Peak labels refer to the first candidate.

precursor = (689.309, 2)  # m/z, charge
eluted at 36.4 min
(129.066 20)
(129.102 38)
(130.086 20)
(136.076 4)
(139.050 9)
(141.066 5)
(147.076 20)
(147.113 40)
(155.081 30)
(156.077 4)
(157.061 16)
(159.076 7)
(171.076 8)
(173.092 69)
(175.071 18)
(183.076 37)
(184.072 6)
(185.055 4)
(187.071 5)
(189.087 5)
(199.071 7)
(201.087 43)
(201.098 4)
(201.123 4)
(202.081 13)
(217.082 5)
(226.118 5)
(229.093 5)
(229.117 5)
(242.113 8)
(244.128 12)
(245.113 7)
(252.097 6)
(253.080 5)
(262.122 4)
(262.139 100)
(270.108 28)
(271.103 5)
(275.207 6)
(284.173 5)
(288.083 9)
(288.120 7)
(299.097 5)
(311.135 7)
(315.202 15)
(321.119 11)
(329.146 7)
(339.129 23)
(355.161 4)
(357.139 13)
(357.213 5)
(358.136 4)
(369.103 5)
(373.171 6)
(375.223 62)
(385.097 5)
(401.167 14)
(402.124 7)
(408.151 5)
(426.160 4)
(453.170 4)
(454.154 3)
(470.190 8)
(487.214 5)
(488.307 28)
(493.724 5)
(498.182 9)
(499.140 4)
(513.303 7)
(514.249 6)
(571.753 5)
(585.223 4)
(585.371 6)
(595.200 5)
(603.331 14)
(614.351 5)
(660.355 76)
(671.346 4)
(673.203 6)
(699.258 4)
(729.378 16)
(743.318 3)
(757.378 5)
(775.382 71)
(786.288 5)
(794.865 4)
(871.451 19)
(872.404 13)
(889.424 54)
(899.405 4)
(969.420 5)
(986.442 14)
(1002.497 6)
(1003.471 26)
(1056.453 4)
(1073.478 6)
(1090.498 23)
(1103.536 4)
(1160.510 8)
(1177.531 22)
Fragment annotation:
147.113	y1
262.139	y2
375.223	y3
488.307	y4
603.331	y5
660.355	y6
775.382	y7
889.424	y8
1003.471	y9
1090.498	y10
1177.531	y11
201.087	b2
288.120	b3
129.102	y1-H2O
130.086	y1-NH3
244.128	y2-H2O
245.113	y2-NH3
357.213	y3-H2O
757.378	y7-H2O
872.404	y8-NH3
986.442	y9-NH3
493.724	y9-NH3^2
1073.478	y10-NH3
1160.510	y11-NH3
183.076	b2-H2O
270.108	b3-H2O
357.139	b4-H2O
585.223	b6-H2O
173.092	a2
141.066	internal AS-H2O
147.076	internal SS-CO
157.061	internal SS-H2O
159.076	internal AS
175.071	internal SS
184.072	internal SN-H2O
201.098	internal NN-CO
201.123	internal DI-CO
202.081	internal SN
229.093	internal NN
229.117	internal DI
288.083	internal N[+0.9840]GD
401.167	internal N[+0.9840]GDI
402.124	internal NN[+0.9840]GD
Matches:
- EASSNNN[+0.9840]GDIIDK (confidence 99%)
Modified residues: deamidation on N7
Molecular formula: C54H88N16O26
Calculated mass: 1376.6056 Da
Intensity explained: 71%
Bond coverage: 11 of 12
Residues the ladder does not order: E1-A2

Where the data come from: Sampled organism(s): Marchantia polymorpha. The digest was prepared with trypsin. Instrument: Orbitrap Exploris 480, HCD.